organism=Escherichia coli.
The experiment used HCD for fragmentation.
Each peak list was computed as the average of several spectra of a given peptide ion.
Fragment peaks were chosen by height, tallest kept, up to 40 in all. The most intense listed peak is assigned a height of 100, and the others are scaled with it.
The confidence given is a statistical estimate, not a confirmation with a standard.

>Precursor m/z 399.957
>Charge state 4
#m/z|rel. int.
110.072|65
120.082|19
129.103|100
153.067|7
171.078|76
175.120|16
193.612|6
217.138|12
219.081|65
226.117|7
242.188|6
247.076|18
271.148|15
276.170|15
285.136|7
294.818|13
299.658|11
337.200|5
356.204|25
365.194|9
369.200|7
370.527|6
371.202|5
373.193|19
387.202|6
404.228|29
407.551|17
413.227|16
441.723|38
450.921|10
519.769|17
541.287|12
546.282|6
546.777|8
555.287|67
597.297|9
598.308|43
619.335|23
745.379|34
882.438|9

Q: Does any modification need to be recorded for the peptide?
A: No.

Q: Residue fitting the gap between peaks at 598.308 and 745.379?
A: Gap 147.071: phenylalanine (F), residue mass 147.068.

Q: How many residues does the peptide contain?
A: The peptide has 14 residues.

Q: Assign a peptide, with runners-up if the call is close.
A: DMLKAGVHFGHQTR
Certainty: 99%

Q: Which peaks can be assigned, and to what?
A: {"y1": 175.120, "y2": 276.170, "y3": 404.228, "y4": 541.287, "y4^2": 271.148, "y5": 598.308, "y5^2": 299.658, "y6": 745.379, "y6^2": 373.193, "y7": 882.438, "y7^2": 441.723, "y7^3": 294.818, "y9^2": 519.769, "y10^2": 555.287, "y10^3": 370.527, "y11^2": 619.335, "y11^3": 413.227, "y12^3": 450.921, "y13^4": 371.202, "b2": 247.076, "b11^2": 597.297, "y3-NH3": 387.202, "y3-H2O^2": 193.612, "y10-H2O^2": 546.282, "y10-NH3^2": 546.777, "a2": 219.081, "int LK": 242.188, "int HF": 285.136, "int AGVH": 365.194, "immonium H": 110.072, "immonium F": 120.082}